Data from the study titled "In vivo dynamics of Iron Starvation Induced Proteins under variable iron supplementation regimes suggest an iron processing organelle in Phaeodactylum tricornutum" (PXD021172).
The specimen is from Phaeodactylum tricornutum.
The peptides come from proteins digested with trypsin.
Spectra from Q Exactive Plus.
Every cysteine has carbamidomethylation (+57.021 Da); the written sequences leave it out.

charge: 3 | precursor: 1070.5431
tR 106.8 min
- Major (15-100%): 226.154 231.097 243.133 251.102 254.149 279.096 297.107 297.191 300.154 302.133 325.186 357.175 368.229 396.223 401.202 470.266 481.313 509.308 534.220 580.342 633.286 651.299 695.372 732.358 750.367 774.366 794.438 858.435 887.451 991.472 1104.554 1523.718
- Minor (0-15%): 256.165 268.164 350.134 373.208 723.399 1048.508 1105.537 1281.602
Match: TEAVSYVSTGGGATLELLAGDILPGVAAIADYD, good, 90%
Mods: none
Molecular formula: C142H225N33O51
Precursor error: +1.5 ppm
Bond coverage: 10 of 32
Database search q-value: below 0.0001
Species: Phaeodactylum tricornutum
Order taken from the database: T1-E2, S5-Y6, S8-T14, L15-E16, L17-I22, P24-D31, Y32-D33
Annotated peaks: b2 (231.097); int. PGV (254.149); int. AAI (256.165); int. LPG (268.164); y2-H2O (279.096); y2 (297.107); int. EAV (300.154); b3 (302.133); int. PGVA (325.186); int. ADY (350.134); int. LAGD (357.175); a4 (373.208); int. PGVAA (396.223); b4 (401.202); int. PGVAAI (509.308); b6-H2O (633.286); b6 (651.299); b7-H2O (732.358); b7 (750.367); y10 (991.472); y11 (1104.554); b14 (1281.602); b16 (1523.718)